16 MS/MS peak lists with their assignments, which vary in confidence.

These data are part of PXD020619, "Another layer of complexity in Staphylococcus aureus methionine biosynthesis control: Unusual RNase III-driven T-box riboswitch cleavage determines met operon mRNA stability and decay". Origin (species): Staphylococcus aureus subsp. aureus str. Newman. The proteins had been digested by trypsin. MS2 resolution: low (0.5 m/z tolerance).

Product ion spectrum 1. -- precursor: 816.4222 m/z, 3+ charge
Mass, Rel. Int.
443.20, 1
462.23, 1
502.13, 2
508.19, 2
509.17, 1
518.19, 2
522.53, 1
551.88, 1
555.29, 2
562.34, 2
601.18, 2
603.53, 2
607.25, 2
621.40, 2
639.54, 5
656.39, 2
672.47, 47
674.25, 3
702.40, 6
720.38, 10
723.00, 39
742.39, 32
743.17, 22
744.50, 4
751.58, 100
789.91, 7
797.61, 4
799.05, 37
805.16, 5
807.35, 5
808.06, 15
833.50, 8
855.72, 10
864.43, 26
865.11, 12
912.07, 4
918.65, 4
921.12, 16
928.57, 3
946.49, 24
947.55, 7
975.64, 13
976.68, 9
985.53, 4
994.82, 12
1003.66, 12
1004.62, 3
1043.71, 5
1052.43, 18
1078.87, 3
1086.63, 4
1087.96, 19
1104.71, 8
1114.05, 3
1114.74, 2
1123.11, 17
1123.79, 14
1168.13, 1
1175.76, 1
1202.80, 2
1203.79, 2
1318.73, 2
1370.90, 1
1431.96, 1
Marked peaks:
607.25 → b6
672.47 → y12++
702.40 → b7-H2O
720.38 → b7
723.00 → y13++
742.39 → y14-H2O++
751.58 → y14++
799.05 → y15-H2O++
808.06 → y15++
833.50 → b8
855.72 → y16-H2O++
864.43 → y16++
912.07 → y17-H2O++
918.65 → a9
921.12 → y17++
928.57 → b9-H2O
946.49 → b9
947.55 → b9 isotope
975.64 → a10
994.82 → y18++
1003.66 → b10
1004.62 → b10 isotope
1052.43 → y19++
1078.87 → y20-H2O++
1086.63 → b11-H2O
1087.96 → y20++
1104.71 → b11
1123.11 → y21++
Proposed peptides:
1. AMAADFLILGTPNYHGSYSGILK[Label:13C(6)15N(2)] [firm, 99%]
PTMs: a heavy SILAC label on K23
Intensity explained: 78%
Backbone bonds with an ion: 10 of 22

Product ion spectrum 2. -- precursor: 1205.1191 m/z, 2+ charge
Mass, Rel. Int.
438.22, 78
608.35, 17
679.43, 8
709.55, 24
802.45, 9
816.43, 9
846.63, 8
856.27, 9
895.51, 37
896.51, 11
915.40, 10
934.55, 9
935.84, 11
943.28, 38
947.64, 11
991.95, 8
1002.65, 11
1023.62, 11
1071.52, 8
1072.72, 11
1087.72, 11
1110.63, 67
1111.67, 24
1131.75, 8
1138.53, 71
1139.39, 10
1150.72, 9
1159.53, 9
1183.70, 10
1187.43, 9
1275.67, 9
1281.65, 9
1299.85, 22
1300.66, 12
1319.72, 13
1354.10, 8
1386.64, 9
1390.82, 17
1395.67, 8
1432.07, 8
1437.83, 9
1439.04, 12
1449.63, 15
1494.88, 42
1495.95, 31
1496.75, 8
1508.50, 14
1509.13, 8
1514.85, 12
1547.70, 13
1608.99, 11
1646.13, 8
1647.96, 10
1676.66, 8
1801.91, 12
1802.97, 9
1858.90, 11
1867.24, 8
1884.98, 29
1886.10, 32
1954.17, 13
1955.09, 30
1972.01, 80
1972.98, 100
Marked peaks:
438.22 → y4
608.35 → y6
709.55 → y7
802.45 → b7
895.51 → y8
896.51 → y8 isotope
915.40 → b8
1023.62 → y9
1087.72 → b10
1110.63 → y10
1111.67 → y10 isotope
1131.75 → y21-H2O++
1281.65 → b12-H2O
1299.85 → b12
1300.66 → b12 isotope
1386.64 → b13
1437.83 → y13
1494.88 → y14
1495.95 → y14 isotope
1514.85 → b14
1801.91 → b16
1802.97 → b16 isotope
1858.90 → b17
1972.01 → b18
1972.98 → b18 isotope
Proposed peptides:
1. EVVTDEEIGDIVSQWTGIPVSK[Label:13C(6)15N(2)] [firm, 99%]
PTMs: a heavy SILAC label on K22
Intensity explained: 55%
Backbone bonds with an ion: 11 of 21
From protein: Chaperone protein ClpB (clpB, Q99VB5)
Location: 533-554
Organism: Staphylococcus aureus

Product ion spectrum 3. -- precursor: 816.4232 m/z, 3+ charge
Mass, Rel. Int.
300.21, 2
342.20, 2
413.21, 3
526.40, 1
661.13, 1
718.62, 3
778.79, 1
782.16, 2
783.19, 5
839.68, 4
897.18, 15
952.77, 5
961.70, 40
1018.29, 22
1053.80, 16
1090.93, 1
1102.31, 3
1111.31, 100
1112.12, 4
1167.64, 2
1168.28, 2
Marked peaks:
342.20 → b3
413.21 → b4
526.40 → b5
718.62 → y12++
783.19 → y13++
839.68 → y14++
897.18 → y15++
961.70 → y16++
1018.29 → y17++
1053.80 → y18++
1102.31 → y19-H2O++
1111.31 → y19++
Proposed peptides:
1. LIDALEDLEDVQNVFHNVDLK[Label:13C(6)15N(2)] [firm, 99%]
PTMs: a heavy SILAC label on K21
Intensity explained: 92%
Backbone bonds with an ion: 8 of 20
From protein: Probable transcriptional regulatory protein NWMN_0638 (NWMN_0638, A6QEX8)
Location: 218-238
Organism: Staphylococcus aureus

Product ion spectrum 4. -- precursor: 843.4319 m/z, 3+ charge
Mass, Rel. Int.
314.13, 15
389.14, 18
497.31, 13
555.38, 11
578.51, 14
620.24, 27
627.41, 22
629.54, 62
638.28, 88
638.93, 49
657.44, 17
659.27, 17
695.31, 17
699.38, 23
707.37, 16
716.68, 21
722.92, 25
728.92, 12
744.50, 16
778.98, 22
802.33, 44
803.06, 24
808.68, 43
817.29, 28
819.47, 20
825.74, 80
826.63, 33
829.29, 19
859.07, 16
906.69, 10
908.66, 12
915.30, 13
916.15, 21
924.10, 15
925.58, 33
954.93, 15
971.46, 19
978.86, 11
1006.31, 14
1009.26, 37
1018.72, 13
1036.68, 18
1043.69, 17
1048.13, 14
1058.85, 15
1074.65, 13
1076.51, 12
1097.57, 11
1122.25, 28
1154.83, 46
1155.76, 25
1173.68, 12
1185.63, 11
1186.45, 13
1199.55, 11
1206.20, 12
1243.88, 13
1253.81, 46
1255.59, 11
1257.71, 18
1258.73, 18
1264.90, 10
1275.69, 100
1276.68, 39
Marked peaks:
627.41 → b13++
629.54 → y12-H2O++
638.28 → y12++
699.38 → b7
716.68 → y14++
802.33 → y16++
819.47 → b17++
859.07 → y17++
906.69 → y18-H2O++
925.58 → b9
1122.25 → b23++
1154.83 → b12
1155.76 → b12 isotope
1253.81 → b13
1275.69 → y12
1276.68 → y12 isotope
Proposed peptides:
1. VSNGDLIIITAGVPTGETGTTNMMK[Label:13C(6)15N(2)] [good, 90%]
PTMs: a heavy SILAC label on K25
Intensity explained: 40%
Backbone bonds with an ion: 8 of 24
From protein: Pyruvate kinase (pyk, Q99TG5)
Location: 444-468
Organism: Staphylococcus aureus

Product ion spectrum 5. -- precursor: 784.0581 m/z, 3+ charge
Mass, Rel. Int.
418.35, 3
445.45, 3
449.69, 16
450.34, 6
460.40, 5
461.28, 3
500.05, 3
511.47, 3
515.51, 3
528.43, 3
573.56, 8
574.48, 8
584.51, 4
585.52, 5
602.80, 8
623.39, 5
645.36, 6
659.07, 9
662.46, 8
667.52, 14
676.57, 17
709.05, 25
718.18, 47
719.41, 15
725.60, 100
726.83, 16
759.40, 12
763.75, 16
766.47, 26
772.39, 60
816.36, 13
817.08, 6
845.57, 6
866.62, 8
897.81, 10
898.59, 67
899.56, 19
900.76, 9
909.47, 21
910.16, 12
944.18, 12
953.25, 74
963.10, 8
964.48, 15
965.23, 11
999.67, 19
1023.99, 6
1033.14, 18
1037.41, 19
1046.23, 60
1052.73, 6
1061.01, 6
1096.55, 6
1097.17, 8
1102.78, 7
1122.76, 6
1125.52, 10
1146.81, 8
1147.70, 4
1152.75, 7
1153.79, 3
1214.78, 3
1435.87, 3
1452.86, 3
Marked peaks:
460.40 → y4
573.56 → y5
602.80 → b11++
667.52 → b12-H2O++
676.57 → b12++
718.18 → b13-H2O++
725.60 → y19-H2O+++
766.47 → b14-H2O++
816.36 → y14++
898.59 → y8
899.56 → y8 isotope
909.47 → y16++
944.18 → y17-H2O++
953.25 → y17++
999.67 → y9
1046.23 → y18++
1096.55 → y19++
1125.52 → y20++
1146.81 → y10
1147.70 → y10 isotope
1452.86 → b13
Proposed peptides:
1. TGTWSSVSHFNFTPDLITFGK[Label:13C(6)15N(2)] [firm, 99%]
PTMs: a heavy SILAC label on K21
Intensity explained: 57%
Backbone bonds with an ion: 11 of 20
From protein: (S)-3-amino-2-methylpropionate transaminase (NWMN_2501, A0A0H3KF96)
Location: 268-288
Organism: Staphylococcus aureus

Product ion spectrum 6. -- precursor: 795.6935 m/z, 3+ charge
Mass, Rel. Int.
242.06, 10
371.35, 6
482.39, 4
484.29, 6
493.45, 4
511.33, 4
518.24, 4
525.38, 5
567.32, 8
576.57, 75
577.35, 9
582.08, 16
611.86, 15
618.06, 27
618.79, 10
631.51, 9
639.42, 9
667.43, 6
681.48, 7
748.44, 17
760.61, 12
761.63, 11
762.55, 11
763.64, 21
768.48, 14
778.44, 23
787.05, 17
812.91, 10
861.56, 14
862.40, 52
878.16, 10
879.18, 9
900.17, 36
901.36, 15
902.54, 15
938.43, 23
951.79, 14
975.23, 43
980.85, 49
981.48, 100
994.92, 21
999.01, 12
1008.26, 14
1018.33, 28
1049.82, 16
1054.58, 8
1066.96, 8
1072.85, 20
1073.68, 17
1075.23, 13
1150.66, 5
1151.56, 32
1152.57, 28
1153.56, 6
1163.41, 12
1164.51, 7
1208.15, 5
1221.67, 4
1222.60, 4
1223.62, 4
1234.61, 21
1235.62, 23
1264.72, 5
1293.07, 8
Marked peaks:
242.06 → y2
371.35 → y3
484.29 → y4
576.57 → y9++
582.08 → b10++
611.86 → y10++
618.06 → b11++
631.51 → y5
639.42 → b6
878.16 → b15++
951.79 → b16++
999.01 → b17-H2O++
1008.26 → b17++
1054.58 → y8
1072.85 → b18++
1151.56 → y9
1152.57 → y9 isotope
1163.41 → b10
1164.51 → b10 isotope
1222.60 → y10
1223.62 → y10 isotope
1234.61 → b11
Proposed peptides:
1. DAMHLADFFDAPYEMFLESK[Label:13C(6)15N(2)] [firm, 99%]
PTMs: a heavy SILAC label on K20
Intensity explained: 34%
Backbone bonds with an ion: 8 of 19
From protein: Uncharacterized protein (NWMN_0365, A0A0H3K6X7)
Location: 51-70
Organism: Staphylococcus aureus

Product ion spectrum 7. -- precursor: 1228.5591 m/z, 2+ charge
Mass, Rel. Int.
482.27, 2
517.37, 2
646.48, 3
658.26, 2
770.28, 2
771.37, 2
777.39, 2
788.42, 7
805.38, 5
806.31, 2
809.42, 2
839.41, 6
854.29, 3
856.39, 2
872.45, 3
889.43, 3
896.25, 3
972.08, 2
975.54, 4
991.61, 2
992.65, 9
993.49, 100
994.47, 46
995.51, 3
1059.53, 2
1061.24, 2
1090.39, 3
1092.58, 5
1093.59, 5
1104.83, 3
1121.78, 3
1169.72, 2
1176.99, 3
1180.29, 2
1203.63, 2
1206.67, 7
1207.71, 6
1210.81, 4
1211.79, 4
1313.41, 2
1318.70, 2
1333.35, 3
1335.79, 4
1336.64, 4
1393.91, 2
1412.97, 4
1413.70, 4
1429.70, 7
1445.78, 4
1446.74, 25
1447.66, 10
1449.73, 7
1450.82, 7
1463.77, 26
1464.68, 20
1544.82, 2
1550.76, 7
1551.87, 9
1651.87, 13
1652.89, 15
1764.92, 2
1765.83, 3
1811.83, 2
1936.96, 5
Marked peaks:
517.37 → y4
646.48 → y5
777.39 → a7
788.42 → b7-NH3
805.38 → b7
806.31 → b7 isotope
809.42 → y6
889.43 → b8-NH3
975.54 → y8-H2O
993.49 → y8
994.47 → y8 isotope
1092.58 → y9
1093.59 → a10
1206.67 → y10
1207.71 → y10 isotope
1318.70 → y11-NH3
1335.79 → y11
1445.78 → b13-H2O
1446.74 → b13-NH3
1447.66 → b13-NH3 isotope
1449.73 → y12
1450.82 → y12 isotope
1463.77 → b13
1464.68 → b13 isotope
1550.76 → y13
1551.87 → y13 isotope
1651.87 → y14
1652.89 → y14 isotope
1764.92 → y15
Proposed peptides:
1. NYQDGNITTNENVPSYEAQYK[Label:13C(6)15N(2)] [firm, 99%]
PTMs: a heavy SILAC label on K21
Intensity explained: 76%
Backbone bonds with an ion: 11 of 20
From protein: Staphylococcal tandem lipoprotein (lpl9nm, A0A0H3K710)
Location: 178-198
Organism: Staphylococcus aureus

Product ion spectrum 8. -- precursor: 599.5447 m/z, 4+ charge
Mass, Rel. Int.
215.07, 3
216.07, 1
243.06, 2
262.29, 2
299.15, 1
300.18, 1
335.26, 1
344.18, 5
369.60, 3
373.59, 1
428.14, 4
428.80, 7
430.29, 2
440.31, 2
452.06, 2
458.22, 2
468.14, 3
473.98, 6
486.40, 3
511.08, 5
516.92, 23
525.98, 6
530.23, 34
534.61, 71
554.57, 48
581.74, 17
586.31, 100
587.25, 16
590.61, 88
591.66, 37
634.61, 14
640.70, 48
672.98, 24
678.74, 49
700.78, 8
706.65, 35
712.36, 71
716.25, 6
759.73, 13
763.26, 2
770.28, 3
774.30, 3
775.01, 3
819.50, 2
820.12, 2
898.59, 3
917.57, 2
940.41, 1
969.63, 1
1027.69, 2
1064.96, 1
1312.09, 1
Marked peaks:
243.06 → b2-H2O
344.18 → b3-H2O
428.80 → y7++
473.98 → y12+++
486.40 → y8++
516.92 → y13+++
554.57 → y9++ or y14+++
640.70 → y16+++
672.98 → y17-H2O+++
678.74 → y17+++
712.36 → y18+++ or b12++
716.25 → b6-H2O
770.28 → b13++
775.01 → y13++
Proposed peptides:
1. EMTNEEIEQAIK[Label:13C(6)15N(2)]DFGEATR[Label:13C(6)15N(4)]R[Label:13C(6)15N(4)] [good, 90%]
PTMs: a heavy SILAC label on K12, a heavy SILAC label on R19 and a heavy SILAC label on R20
Intensity explained: 38%
Backbone bonds with an ion: 6 of 19
From protein: NADH-dependent flavin oxidoreductase (NWMN_0826, A0A0H3KBS1)
Location: 143-162
Organism: Staphylococcus aureus

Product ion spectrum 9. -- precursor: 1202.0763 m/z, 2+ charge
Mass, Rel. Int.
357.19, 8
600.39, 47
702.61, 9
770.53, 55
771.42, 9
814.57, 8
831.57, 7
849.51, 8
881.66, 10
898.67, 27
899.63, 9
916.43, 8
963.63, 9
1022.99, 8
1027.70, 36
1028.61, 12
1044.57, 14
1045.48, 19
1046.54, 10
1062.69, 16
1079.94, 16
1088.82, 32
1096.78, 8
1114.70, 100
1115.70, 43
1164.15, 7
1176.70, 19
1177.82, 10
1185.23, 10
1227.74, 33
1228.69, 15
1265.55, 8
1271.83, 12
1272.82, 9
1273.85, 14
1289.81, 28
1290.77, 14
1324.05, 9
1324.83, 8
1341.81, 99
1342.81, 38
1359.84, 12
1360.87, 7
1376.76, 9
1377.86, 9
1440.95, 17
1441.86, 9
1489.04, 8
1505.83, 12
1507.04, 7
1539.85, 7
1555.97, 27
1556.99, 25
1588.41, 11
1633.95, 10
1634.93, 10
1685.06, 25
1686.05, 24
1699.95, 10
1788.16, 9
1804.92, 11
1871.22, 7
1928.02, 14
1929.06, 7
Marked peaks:
600.39 → y5
702.61 → b6-NH3
770.53 → y7
771.42 → y7 isotope
831.57 → b7-NH3
881.66 → y8-NH3
898.67 → y8
899.63 → y8 isotope
963.63 → b8
1027.70 → y9
1028.61 → y9 isotope
1044.57 → b9-H2O
1045.48 → b9-NH3
1046.54 → b9-NH3 isotope
1062.69 → b9
1088.82 → y19++
1096.78 → y10-H2O
1114.70 → y10
1115.70 → y10 isotope
1176.70 → b10
1177.82 → b10 isotope
1227.74 → y11
1228.69 → y11 isotope
1271.83 → b11-H2O
1272.82 → b11-H2O isotope
1289.81 → b11
1290.77 → b11 isotope
1341.81 → y12
1342.81 → y12 isotope
1359.84 → b12-NH3
1360.87 → b12-NH3 isotope
1376.76 → b12
1377.86 → b12 isotope
1440.95 → y13
1441.86 → y13 isotope
1505.83 → b13
1555.97 → y14
1556.99 → y14 isotope
1633.95 → b14
1634.93 → b14 isotope
1685.06 → y15
1686.05 → y15 isotope
1871.22 → y16
1928.02 → y17
1929.06 → y17 isotope
Proposed peptides:
1. NLFTGWEDVNLSEQGINEATR[Label:13C(6)15N(4)] [firm, 99%]
PTMs: a heavy SILAC label on R21
Intensity explained: 85%
Backbone bonds with an ion: 13 of 20
From protein: 2,3-bisphosphoglycerate-dependent phosphoglycerate mutase (gpmA, A6QJQ5)
Location: 18-38
Organism: Staphylococcus aureus

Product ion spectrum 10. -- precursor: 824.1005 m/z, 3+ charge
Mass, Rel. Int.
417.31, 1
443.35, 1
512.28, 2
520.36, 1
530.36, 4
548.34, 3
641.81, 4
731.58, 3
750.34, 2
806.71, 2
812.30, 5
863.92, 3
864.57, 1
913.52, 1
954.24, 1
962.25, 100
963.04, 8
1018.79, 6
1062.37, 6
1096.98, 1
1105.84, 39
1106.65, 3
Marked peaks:
530.36 → b5-H2O
548.34 → b5
641.81 → y18+++
863.92 → y16++
962.25 → y18++
1018.79 → y19++
1062.37 → y20++
1105.84 → y21++
Proposed peptides:
1. FLSSLPVGGIGLDFVHDNGYNLK[Label:13C(6)15N(2)] [tentative, 45%]
2. FLSSLPVGGLGLDFVHDNGYNLK[Label:13C(6)15N(2)] [tentative, 45%]
The sequence fits with Ile and with Leu.

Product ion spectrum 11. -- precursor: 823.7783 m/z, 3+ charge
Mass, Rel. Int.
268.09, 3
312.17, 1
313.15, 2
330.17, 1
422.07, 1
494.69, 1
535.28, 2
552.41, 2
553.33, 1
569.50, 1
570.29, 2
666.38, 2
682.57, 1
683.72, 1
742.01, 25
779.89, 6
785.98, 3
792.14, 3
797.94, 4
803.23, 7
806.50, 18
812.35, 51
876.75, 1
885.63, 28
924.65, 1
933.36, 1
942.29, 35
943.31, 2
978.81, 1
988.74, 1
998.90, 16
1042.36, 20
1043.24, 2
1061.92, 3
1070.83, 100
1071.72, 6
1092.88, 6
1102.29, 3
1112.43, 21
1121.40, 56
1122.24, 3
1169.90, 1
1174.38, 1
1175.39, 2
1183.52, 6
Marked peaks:
268.09 → y2
785.98 → y20+++
797.94 → b14++
812.35 → b8-NH3 or y13-H2O++
885.63 → y14++
942.29 → y15++
998.90 → y16++
1042.36 → y17++
1070.83 → y18++
1112.43 → y19-H2O++ or y19-NH3++
1121.40 → y19++
Proposed peptides:
1. NNTGSLIETYQIFLNK[Label:13C(6)15N(2)]LEDLK[Label:13C(6)15N(2)] [good, 90%]
PTMs: a heavy SILAC label on K16 and a heavy SILAC label on K21
Intensity explained: 74%
Backbone bonds with an ion: 9 of 20
From protein: Phosphoribosylaminoimidazole-succinocarboxamide synthase (purC, A6QFS5)
Location: 214-234
Organism: Staphylococcus aureus

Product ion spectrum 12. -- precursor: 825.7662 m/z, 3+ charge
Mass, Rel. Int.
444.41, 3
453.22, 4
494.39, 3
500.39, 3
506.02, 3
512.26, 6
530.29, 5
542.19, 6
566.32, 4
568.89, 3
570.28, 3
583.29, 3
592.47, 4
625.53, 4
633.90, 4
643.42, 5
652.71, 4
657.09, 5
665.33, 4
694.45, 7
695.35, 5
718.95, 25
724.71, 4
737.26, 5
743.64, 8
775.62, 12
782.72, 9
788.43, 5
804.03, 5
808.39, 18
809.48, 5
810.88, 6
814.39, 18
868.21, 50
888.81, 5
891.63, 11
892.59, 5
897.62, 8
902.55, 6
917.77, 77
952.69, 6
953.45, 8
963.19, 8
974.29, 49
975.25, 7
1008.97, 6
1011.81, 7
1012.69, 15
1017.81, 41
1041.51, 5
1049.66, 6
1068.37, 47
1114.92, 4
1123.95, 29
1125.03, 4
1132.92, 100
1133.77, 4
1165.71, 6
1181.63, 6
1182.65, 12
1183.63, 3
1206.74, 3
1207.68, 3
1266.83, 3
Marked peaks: nothing assigned
Proposed peptides: unassigned

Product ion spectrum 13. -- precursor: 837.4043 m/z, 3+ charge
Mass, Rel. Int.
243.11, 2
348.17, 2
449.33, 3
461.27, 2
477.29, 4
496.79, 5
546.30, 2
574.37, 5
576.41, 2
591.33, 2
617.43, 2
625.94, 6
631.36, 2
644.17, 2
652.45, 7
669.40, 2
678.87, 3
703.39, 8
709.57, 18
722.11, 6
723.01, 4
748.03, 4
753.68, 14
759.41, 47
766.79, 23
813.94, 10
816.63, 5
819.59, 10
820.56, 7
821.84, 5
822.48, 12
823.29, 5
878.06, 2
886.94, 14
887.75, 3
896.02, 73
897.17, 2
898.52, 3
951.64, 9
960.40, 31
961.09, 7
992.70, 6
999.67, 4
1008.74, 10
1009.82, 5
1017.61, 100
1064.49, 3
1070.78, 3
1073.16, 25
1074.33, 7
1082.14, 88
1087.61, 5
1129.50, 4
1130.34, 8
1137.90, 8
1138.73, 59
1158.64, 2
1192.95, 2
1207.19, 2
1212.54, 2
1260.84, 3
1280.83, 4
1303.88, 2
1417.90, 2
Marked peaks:
348.17 → b3
477.29 → b4
496.79 → y9++
576.41 → y5
591.33 → b5
652.45 → y12++
703.39 → b12++ or b6-NH3
709.57 → y13++
759.41 → y20+++
766.79 → y14++
813.94 → y21+++
822.48 → y15-H2O++
886.94 → y16-H2O++
896.02 → y16++
951.64 → y17-H2O++
960.40 → y17++ or b8-H2O
992.70 → y9
1008.74 → y18-H2O++
1017.61 → y18++
1073.16 → y19-H2O++
1082.14 → y19++
1087.61 → y10-H2O
1138.73 → y20++
1303.88 → y12
1417.90 → y13
Proposed peptides:
1. AYLENEEEDNPTIGDMIGDK[Label:13C(6)15N(2)]LK[Label:13C(6)15N(2)] [firm, 99%]
PTMs: a heavy SILAC label on K20 and a heavy SILAC label on K22
Intensity explained: 77%
Backbone bonds with an ion: 11 of 21
From protein: Small ribosomal subunit protein bS1 (rpsA, Q99U14)
Location: 366-387
Organism: Staphylococcus aureus

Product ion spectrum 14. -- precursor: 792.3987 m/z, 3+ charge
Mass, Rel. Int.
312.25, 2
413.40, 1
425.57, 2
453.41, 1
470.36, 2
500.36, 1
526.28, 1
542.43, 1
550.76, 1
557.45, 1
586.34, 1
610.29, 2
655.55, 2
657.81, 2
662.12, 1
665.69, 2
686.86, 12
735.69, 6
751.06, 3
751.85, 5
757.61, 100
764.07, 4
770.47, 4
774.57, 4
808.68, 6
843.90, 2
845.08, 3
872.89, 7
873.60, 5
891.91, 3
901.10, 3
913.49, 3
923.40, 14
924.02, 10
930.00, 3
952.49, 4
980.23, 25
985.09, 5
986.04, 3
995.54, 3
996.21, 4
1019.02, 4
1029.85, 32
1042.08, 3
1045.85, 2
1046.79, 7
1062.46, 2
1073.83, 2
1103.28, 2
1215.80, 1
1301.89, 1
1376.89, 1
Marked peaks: nothing assigned
Proposed peptides: no peptide assigned

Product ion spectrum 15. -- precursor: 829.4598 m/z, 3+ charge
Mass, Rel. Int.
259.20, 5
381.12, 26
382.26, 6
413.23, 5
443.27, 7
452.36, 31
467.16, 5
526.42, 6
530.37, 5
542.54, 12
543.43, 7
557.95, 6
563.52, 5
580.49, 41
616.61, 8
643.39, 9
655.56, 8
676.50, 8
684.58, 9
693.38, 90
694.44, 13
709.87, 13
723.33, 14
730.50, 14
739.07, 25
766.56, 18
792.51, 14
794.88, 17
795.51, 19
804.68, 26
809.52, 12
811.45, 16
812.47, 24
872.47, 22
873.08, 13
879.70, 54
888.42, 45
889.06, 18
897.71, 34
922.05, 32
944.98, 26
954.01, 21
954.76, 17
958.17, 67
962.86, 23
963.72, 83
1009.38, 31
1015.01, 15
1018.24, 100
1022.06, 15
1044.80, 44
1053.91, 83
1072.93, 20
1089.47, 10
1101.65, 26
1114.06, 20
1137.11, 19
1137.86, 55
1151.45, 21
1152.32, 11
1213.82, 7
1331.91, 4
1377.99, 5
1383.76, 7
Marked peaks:
381.12 → y3
382.26 → y3 isotope
452.36 → y4
563.52 → y5-NH3
580.49 → y5
676.50 → y6-NH3
693.38 → y6
694.44 → y6 isotope
739.07 → b15-H2O++
792.51 → y7
795.51 → b16-H2O++
804.68 → b16++
879.70 → y8
897.71 → b18++
944.98 → b19-H2O++
954.01 → b19++
1009.38 → b20-H2O++
1015.01 → y19++
1018.24 → b20++
1044.80 → b21-H2O++
1053.91 → b21++
Proposed peptides:
1. TVGSLPSHDGLVSMLLSVLQAPVR[Label:13C(6)15N(4)] [good, 90%]
PTMs: a heavy SILAC label on R24
Intensity explained: 48%
Backbone bonds with an ion: 7 of 23
From protein: Large ribosomal subunit protein uL10 (rplJ, A6QEJ1)
Location: 125-148
Organism: Staphylococcus aureus

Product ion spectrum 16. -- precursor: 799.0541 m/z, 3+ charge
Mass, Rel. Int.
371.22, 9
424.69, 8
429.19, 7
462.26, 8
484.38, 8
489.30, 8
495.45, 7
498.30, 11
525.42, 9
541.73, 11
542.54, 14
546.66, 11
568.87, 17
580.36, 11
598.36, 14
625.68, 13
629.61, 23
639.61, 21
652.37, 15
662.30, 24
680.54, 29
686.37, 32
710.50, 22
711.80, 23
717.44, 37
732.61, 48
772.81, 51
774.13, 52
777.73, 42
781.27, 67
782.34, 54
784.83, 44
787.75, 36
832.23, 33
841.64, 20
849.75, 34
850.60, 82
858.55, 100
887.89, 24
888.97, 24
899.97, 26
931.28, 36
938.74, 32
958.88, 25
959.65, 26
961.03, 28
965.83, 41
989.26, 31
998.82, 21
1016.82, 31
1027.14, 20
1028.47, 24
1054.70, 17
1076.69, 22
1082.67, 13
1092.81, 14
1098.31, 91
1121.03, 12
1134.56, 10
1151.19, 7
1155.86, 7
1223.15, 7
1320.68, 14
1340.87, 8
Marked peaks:
489.30 → a6
580.36 → y5-NH3
652.37 → a7
680.54 → b7
784.83 → y14++
858.55 → y7
899.97 → b17++
959.65 → y8
1028.47 → b19++
1054.70 → b10
1121.03 → b21++
1155.86 → y10
Proposed peptides:
1. AGSMIGYFLNEGPVTNFEQANK[Label:13C(6)15N(2)] [good, 85%]
PTMs: a heavy SILAC label on K22
Intensity explained: 19%
Backbone bonds with an ion: 9 of 21
From protein: Glutamate-1-semialdehyde 2,1-aminomutase 1 (hemL1, A6QHK1)
Location: 352-373
Organism: Staphylococcus aureus